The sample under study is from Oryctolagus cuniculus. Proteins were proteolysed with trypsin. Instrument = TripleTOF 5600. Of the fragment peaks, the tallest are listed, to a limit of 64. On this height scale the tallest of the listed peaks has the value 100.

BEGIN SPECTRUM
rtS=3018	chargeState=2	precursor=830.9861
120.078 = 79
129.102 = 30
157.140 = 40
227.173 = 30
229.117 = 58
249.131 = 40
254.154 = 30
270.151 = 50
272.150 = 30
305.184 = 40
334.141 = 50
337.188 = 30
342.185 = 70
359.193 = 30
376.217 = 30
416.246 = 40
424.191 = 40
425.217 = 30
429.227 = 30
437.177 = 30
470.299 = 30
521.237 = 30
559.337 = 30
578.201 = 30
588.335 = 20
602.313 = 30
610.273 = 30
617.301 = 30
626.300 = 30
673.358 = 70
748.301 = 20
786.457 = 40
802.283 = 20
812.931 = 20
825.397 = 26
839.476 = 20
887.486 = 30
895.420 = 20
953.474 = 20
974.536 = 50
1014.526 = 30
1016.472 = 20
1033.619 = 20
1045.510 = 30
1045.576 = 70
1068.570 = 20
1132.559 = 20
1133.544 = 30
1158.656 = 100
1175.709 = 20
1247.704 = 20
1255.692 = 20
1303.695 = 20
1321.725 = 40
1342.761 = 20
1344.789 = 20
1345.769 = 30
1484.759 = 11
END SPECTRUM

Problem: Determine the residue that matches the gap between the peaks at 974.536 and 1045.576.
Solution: The two peaks differ by 71.040; this matches alanine (A), residue mass 71.037.

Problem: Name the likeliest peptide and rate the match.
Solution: LLIYLASTLASGVPSR [99%]

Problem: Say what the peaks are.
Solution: y12+ 1158.66 | y3-NH3+ 342.19 | y7+ 673.36 | y11+ 1045.58 | y10+ 974.54 | y8+ 786.46 | y13+ 1321.73 | b2+ 227.17 | internal-GVP 254.15 | y9+ 887.49 | y13-H2O+ 1303.70

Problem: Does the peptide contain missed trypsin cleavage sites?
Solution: None.

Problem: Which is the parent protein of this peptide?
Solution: IgM light chain (A0A1Y1B9K3), residues 48 to 63; number of other genes with the same peptide: 2.